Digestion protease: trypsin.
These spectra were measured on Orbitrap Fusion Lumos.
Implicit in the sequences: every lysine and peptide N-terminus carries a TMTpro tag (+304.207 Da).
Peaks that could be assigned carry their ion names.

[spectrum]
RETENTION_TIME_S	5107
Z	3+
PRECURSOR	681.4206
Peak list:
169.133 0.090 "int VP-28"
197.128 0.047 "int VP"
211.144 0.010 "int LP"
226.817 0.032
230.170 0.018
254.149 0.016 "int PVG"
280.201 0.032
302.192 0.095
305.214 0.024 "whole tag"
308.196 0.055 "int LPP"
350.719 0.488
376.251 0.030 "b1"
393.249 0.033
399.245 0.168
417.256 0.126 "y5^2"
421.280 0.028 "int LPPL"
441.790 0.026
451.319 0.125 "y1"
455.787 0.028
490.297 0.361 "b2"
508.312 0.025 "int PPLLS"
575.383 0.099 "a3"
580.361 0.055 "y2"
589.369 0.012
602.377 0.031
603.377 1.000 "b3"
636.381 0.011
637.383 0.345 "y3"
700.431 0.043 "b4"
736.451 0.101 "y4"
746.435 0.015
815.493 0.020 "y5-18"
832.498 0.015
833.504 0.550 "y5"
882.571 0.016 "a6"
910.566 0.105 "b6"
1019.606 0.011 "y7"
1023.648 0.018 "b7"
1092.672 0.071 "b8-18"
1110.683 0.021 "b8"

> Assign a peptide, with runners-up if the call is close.
ANLPPLLSVPVGEK (prob. 99%)

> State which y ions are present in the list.
y1, y2, y3, y4, y5 and y7.

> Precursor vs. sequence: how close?
Expected m/z 681.4217; deviation -1.6 ppm.

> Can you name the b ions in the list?
b1, b2, b3, b4, b6, b7 and b8.

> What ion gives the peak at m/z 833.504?
The identity of the m/z 833.504 peak is y5: the last 5 residues (PVGEK), charge 1+.